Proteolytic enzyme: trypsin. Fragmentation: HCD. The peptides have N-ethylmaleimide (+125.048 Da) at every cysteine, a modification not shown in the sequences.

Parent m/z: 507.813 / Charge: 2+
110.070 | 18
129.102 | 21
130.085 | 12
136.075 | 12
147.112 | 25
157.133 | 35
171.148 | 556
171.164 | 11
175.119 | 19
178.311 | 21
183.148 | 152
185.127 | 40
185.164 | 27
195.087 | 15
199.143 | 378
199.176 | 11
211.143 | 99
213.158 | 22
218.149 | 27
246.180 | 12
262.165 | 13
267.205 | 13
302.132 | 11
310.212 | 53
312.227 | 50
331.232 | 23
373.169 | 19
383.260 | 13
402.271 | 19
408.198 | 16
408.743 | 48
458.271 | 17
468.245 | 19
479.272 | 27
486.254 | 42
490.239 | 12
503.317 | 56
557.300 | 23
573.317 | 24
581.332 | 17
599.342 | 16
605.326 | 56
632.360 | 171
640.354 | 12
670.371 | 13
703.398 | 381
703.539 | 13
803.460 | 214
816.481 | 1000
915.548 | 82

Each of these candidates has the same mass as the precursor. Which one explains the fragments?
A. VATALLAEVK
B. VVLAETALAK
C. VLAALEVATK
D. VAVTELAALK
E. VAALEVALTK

Select B (VVLAETALAK). b and y ions matched in the spectrum: 4 for A, 13 for B, 4 for C, 5 for D and 3 for E.

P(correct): 99%
Peak annotations: 816.481 is y(8), 171.148 is a(2), 703.398 is y(7), 199.143 is b(2), 632.360 is y(6), 915.548 is y(9), 503.317 is y(5), 312.227 is b(3), 408.743 is y(8)^2, 185.127 is internal LA, 157.133 is internal LA-28, 218.149 is y(2), 185.164 is internal VL-28, 147.112 is y(1), 331.232 is y(3), 213.158 is internal VL, 129.102 is y(1)-18, 402.271 is y(4), 373.169 is internal AETA, 383.260 is b(4), 130.085 is y(1)-17, 302.132 is internal AET